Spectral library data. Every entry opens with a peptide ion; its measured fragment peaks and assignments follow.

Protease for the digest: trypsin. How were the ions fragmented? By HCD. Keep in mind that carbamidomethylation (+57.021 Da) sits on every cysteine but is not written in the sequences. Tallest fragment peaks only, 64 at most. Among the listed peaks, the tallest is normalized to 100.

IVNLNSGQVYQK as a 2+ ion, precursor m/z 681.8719
- peak 147.113 40 y1
- peak 159.092 12
- peak 173.129 13
- peak 175.119 12
- peak 183.113 9
- peak 185.165 100 a2
- peak 186.088 7 int GQ
- peak 187.109 10
- peak 199.181 33
- peak 200.140 42 int NL-28
- peak 201.124 14
- peak 212.104 8
- peak 213.160 42 b2
- peak 214.120 19 int VN
- peak 228.135 31 int NL
- peak 235.144 15 int VY-28
- peak 243.108 7
- peak 244.166 14
- peak 246.155 10
- peak 258.146 13 y2-17
- peak 263.141 8 int VY
- peak 265.119 16
- peak 275.171 12 y2
- peak 276.066 9
- peak 291.167 8
- peak 292.130 12 int YQ
- peak 293.112 27
- peak 315.203 9
- peak 327.131 7
- peak 327.204 58 b3
- peak 359.104 7
- peak 377.115 13
- peak 438.237 38 y3
- peak 486.233 8
- peak 537.303 14 y4
- peak 560.280 40
- peak 582.280 8
- peak 633.304 11
- peak 651.345 12
- peak 654.333 26
- peak 659.343 21
- peak 664.332 7
- peak 672.356 7
- peak 672.850 9
- peak 722.382 20 y6
- peak 732.335 9
- peak 764.430 11
- peak 809.415 41 y7
- peak 822.407 13
- peak 843.403 11
- peak 905.457 8 y8-18
- peak 906.438 11 y8-17
- peak 923.461 72 y8
- peak 945.456 17
- peak 972.448 10
- peak 1036.552 26 y9
- peak 1046.525 8
- peak 1049.549 10
- peak 1100.594 10
- peak 1133.552 17 y10-17
- peak 1150.587 58 y10
- peak 1161.569 9
- peak 1249.658 8 y11
- peak 1265.596 7
Assignment confidence: 0.99

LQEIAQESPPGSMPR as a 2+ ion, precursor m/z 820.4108
- peak 159.076 8
- peak 159.092 13
- peak 175.121 6 y1
- peak 185.092 9
- peak 186.124 4
- peak 203.103 2
- peak 214.120 4
- peak 225.124 2 b2-17
- peak 242.114 7
- peak 242.150 7 b2
- peak 246.156 10
- peak 258.109 3
- peak 260.127 5
- peak 272.172 3 y2
- peak 274.118 3
- peak 288.135 5
- peak 299.136 2
- peak 300.135 3
- peak 315.167 2
- peak 325.152 10
- peak 327.146 2
- peak 328.163 2
- peak 343.162 20
- peak 361.172 3
- peak 371.194 10 b3
- peak 375.197 3
- peak 401.183 2
- peak 442.231 2
- peak 446.233 2
- peak 483.237 2
- peak 484.218 2
- peak 501.245 2
- peak 503.259 5
- peak 511.231 5
- peak 519.259 4
- peak 529.242 8
- peak 543.254 2 y10^2
- peak 547.254 2
- peak 560.280 34
- peak 598.265 3
- peak 616.272 4
- peak 644.316 2 y6
- peak 659.349 22
- peak 741.374 10 y7
- peak 822.411 30
- peak 828.405 8 y8
- peak 933.445 2
- peak 950.471 13
- peak 957.448 5 y9
- peak 990.473 2
- peak 1007.492 58
- peak 1035.499 3
- peak 1076.514 3 b10-17
- peak 1077.495 4
- peak 1085.506 7 y10
- peak 1094.525 100
- peak 1156.543 11 y11
- peak 1263.587 2
- peak 1269.633 3 y12
- peak 1280.603 40
- peak 1381.649 12 y13-17
- peak 1398.684 3 y13
- peak 1399.669 2
- peak 1482.711 3
Assignment confidence: 0.99

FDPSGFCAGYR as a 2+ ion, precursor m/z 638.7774
- peak 136.076 22 imm(Y)
- peak 141.066 8
- peak 147.113 20
- peak 156.077 7
- peak 157.097 27 int PS-28
- peak 158.092 20 y1-17
- peak 159.093 5 y1-17 isotope
- peak 165.103 5
- peak 169.062 4
- peak 173.130 5
- peak 175.119 14 y1
- peak 185.092 31 int PS
- peak 186.087 14
- peak 187.108 8
- peak 191.119 6
- peak 197.128 6
- peak 199.181 6
- peak 200.140 11
- peak 201.124 8
- peak 202.083 8
- peak 212.104 5
- peak 215.139 14
- peak 216.098 5
- peak 217.099 16
- peak 224.104 5 int PSG-18
- peak 226.083 6
- peak 228.135 6
- peak 229.119 5
- peak 235.108 25 a2
- peak 242.114 7 int PSG
- peak 243.135 10
- peak 244.094 11
- peak 250.120 8
- peak 252.109 5
- peak 263.104 11 b2
- peak 284.171 6
- peak 294.181 6
- peak 315.131 6
- peak 344.148 4
- peak 361.188 10
- peak 395.205 9 y3
- peak 466.242 13 y4
- peak 498.722 5 y9-18^2
- peak 507.728 68 y9^2
- peak 529.257 8
- peak 549.232 7
- peak 626.274 32 y5
- peak 633.817 4
- peak 642.338 11
- peak 658.333 5
- peak 755.423 4
- peak 773.346 16 y6
- peak 830.362 68 y7
- peak 887.416 6
- peak 899.385 7 y8-18
- peak 917.395 100 y8
- peak 920.435 6
- peak 921.424 11
- peak 927.375 13
- peak 971.498 5
- peak 1001.473 5
- peak 1014.449 64 y9
- peak 1283.642 4
- peak 1284.632 5
Assignment confidence: 0.99

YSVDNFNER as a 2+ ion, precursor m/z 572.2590
- peak 120.081 14 imm(F)
- peak 129.102 61
- peak 129.114 4 imm(R)
- peak 130.066 11
- peak 130.086 15
- peak 133.061 7
- peak 136.076 100 imm(Y)
- peak 145.061 6
- peak 147.113 21
- peak 159.092 12
- peak 159.113 8 int SV-28
- peak 166.062 6
- peak 173.129 6
- peak 175.119 15 y1
- peak 178.086 9
- peak 186.088 6
- peak 187.108 5 int SV
- peak 199.181 15
- peak 211.108 5
- peak 217.134 6
- peak 221.104 8
- peak 223.108 31 a2
- peak 223.156 5
- peak 227.177 4
- peak 228.135 9
- peak 233.091 10 b2-18
- peak 245.130 4
- peak 249.098 15
- peak 251.102 16 b2
- peak 251.151 10
- peak 260.141 4
- peak 260.198 4
- peak 262.140 6
- peak 267.109 14
- peak 273.120 4
- peak 323.147 4
- peak 331.199 9
- peak 332.160 4 b3-18
- peak 418.204 7 y3
- peak 507.281 5
- peak 513.273 5
- peak 515.245 4
- peak 562.798 5
- peak 565.272 10 y4
- peak 660.318 4
- peak 662.317 4
- peak 673.363 8
- peak 679.317 30 y5
- peak 685.362 4
- peak 728.864 10
- peak 729.390 6
- peak 770.325 4
- peak 777.326 5 y6-17
- peak 786.448 7
- peak 794.345 45 y6
- peak 800.389 5
- peak 802.391 4
- peak 876.499 11
- peak 877.490 6
- peak 893.412 34 y7
- peak 915.493 17
- peak 916.462 15
- peak 963.428 4 y8-17
- peak 980.447 33 y8
Assignment confidence: 0.99

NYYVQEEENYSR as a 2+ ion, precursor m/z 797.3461
- peak 175.119 15 y1
- peak 205.096 8
- peak 222.367 7
- peak 233.093 12
- peak 235.143 11
- peak 240.689 7
- peak 250.119 100 a2
- peak 262.152 9 y2
- peak 278.114 50 b2
- peak 327.134 13 int YY
- peak 425.215 9 y3
- peak 441.179 67 b3
- peak 539.258 9 y4
- peak 668.306 17 b5
- peak 849.389 8
- peak 908.384 10 b7-18
- peak 926.391 51 b7
- peak 1036.441 17 y8-18
- peak 1037.424 29 b8-18
- peak 1054.447 85 y8
- peak 1153.515 74 y9
- peak 1316.580 70 y10
Assignment confidence: 0.99

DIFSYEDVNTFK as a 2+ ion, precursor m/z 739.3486
- peak 159.077 10
- peak 165.103 3
- peak 183.114 4
- peak 197.130 4
- peak 201.124 100 a2
- peak 207.113 15 int FS-28
- peak 215.139 15
- peak 216.100 4 int NT
- peak 223.107 4
- peak 225.122 2
- peak 226.119 4
- peak 227.140 4
- peak 228.135 4
- peak 229.119 36 b2
- peak 235.108 8 int FS
- peak 243.134 16
- peak 244.131 3
- peak 261.156 11
- peak 272.160 9
- peak 293.116 3 int YE
- peak 294.183 4 y2
- peak 331.168 3
- peak 362.207 10
- peak 372.178 7
- peak 376.186 7 b3
- peak 380.155 3
- peak 395.230 5 y3
- peak 401.205 4
- peak 408.138 3 int YED
- peak 445.209 6 b4-18
- peak 474.232 3
- peak 491.263 3 y4-18
- peak 492.249 4 y4-17
- peak 495.176 3 int SYED
- peak 509.274 30 y4
- peak 530.247 3
- peak 552.274 2
- peak 559.242 3
- peak 608.349 13 y5
- peak 609.340 4
- peak 722.375 6
- peak 723.375 17 y6
- peak 724.364 4
- peak 781.372 4
- peak 819.400 3
- peak 833.323 2
- peak 834.411 4 y7-18
- peak 836.423 16
- peak 852.410 24 y7
- peak 879.444 3
- peak 949.509 15
- peak 969.474 3
- peak 1015.473 23 y8
- peak 1060.527 3
- peak 1078.561 15
- peak 1084.504 3 y9-18
- peak 1085.476 4 y9-17
- peak 1102.509 39 y9
- peak 1119.569 3
- peak 1189.585 5
- peak 1207.585 15
- peak 1232.556 3 y10-17
- peak 1249.586 19 y10
- peak 1320.672 5
Assignment confidence: 0.99